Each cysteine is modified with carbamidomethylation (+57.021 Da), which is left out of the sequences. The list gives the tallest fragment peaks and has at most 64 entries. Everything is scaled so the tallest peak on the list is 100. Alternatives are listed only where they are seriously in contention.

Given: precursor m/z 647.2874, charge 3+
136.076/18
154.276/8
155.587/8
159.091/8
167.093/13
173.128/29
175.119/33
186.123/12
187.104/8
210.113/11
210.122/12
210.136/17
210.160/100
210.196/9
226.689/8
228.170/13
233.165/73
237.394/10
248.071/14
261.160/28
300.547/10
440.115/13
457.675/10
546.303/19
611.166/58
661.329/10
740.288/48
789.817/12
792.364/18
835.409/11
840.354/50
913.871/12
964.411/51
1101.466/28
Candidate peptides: {"LFTVSCMHGDMDQKDR": "99%"}
Mods: only the fixed ones; Elemental formula: C79H126N24O27S3; Calculated monoisotopic mass: 1938.8386 Da; Matched intensity: 52%; Cleavages seen: 10 of 15; Order taken from the database: S5-M7, G9-D10, Q13-D15
Annotated peaks: 233.165 a2; 964.411 y8; 840.354 y14++; 740.288 y12++; 175.119 y1; 1101.466 y9; 261.160 b2; 546.303 y4; 792.364 y6; 248.071 internal-SC; 789.817 y13++; 913.871 y15++; 661.329 y5; 187.104 internal-VS

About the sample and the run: The sample material stems from Plasmodium berghei anka. Run on Q Exactive HF.